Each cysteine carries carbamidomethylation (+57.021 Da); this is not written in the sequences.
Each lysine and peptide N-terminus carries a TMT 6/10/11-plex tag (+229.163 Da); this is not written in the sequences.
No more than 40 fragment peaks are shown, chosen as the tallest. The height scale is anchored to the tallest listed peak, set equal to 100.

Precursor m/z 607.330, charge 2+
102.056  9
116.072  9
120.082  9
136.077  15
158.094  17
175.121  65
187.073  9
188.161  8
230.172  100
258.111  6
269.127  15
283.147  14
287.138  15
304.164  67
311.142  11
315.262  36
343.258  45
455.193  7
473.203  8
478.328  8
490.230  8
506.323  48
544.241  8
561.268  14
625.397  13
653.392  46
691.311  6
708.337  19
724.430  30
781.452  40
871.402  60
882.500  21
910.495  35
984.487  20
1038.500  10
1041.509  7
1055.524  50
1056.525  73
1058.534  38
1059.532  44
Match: IYFAGEER - 99%
Formula: C53[13C]4H85N12[15N]O16
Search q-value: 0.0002
Protein's organism: Desulfitobacterium hafniense
Measured neutral mass: 1212.645 Da
Fragment ions:
175.121	y1 +R
304.164	y2 +E
490.230	y4 +GE
561.268	y5 +A
708.337	y6 +F
871.402	y7 +Y
343.258	b1 +I
506.323	b2 +Y
653.392	b3 +F
724.430	b4 +A
781.452	b5 +G
910.495	b6 +E
158.094	y1-NH3
287.138	y2-NH3
473.203	y4-NH3
544.241	y5-NH3
691.311	y6-NH3
315.262	a1
478.328	a2
625.397	a3
882.500	a6
187.073	internal GE
258.111	internal AGE
283.147	internal YF-CO
311.142	internal YF
102.056	imm. E
120.082	imm. F
136.077	imm. Y
230.172	cleaved tag

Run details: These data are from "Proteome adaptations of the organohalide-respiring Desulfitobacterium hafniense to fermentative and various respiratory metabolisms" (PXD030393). The sample was prepared from Desulfitobacterium hafniense DCB-2. Sample details: strain: DCB-2; material: cells; extract: OFF-Gel peptide fraction; fraction: 02. The protease used was trypsin. Spectra from Orbitrap Fusion Lumos, fragmentation method HCD.